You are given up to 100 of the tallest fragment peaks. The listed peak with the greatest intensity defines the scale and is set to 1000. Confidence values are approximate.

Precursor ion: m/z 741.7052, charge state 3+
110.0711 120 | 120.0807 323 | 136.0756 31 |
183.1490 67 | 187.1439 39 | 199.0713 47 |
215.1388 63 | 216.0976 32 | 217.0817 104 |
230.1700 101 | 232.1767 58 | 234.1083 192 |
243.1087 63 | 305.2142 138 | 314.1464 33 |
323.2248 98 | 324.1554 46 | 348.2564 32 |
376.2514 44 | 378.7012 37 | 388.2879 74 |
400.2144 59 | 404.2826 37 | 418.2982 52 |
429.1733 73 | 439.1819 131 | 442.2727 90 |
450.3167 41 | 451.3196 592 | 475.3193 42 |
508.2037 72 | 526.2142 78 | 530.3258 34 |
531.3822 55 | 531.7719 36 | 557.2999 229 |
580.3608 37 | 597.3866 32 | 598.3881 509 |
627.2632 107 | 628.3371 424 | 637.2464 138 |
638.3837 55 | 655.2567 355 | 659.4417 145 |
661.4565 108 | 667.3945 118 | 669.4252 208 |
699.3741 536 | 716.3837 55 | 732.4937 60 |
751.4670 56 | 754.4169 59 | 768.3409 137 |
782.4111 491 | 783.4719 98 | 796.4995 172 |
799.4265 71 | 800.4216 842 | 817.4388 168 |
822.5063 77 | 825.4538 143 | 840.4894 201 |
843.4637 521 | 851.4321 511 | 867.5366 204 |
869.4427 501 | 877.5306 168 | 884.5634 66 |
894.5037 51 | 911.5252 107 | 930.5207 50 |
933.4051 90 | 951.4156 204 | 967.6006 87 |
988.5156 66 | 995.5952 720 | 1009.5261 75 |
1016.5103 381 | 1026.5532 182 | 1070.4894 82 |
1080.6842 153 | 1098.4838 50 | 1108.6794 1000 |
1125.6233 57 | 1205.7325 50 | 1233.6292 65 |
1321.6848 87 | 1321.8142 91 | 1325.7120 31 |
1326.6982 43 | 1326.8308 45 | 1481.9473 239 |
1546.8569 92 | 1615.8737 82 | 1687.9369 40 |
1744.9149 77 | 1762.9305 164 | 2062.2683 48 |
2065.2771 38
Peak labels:
  110.0711 imm. H
  120.0807 imm. F
  243.1087 internal AGN
  305.2142 tag ion
  314.1464 internal AGNA
  442.2727 b1
  451.3196 y1
  557.2999 b2
  598.3881 y2
  628.3371 b3
  669.4252 y3
  699.3741 b4
  782.4111 b5-H2O
  783.4719 y4
  800.4216 b5
  840.4894 y5
  894.5037 y6-NH3
  911.5252 y6
  933.4051 b6-H2O
  951.4156 b6
  1009.5261 y7-NH3
  1026.5532 y7
  1070.4894 a7
  1098.4838 b7
  1125.6233 y8
Interpretation: [TMTpro]-HDAATC[Trioxidation]FVDAGNAFK[TMTpro], probability 0.90
Mods: a TMTpro tag on the N-terminus, trioxidation on C6 and a TMTpro tag on K15
Calculated mass: 2222.0923 Da
Precursor mass error: +0.7 ppm
Backbone bonds with an ion: 14 of 14
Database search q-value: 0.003
Protein match: Alpha-soluble NSF attachment protein (Napa, P54921)
Species: Rattus norvegicus
Residues the ladder does not order: none

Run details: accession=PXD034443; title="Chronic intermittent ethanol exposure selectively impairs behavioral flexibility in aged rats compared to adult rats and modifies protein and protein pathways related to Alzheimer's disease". The sample is from Rattus norvegicus. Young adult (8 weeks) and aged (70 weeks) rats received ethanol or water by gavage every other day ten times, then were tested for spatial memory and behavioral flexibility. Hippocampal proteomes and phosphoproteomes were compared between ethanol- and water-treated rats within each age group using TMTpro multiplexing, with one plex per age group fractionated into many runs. Digest: trypsin. Acquired on Q Exactive HF.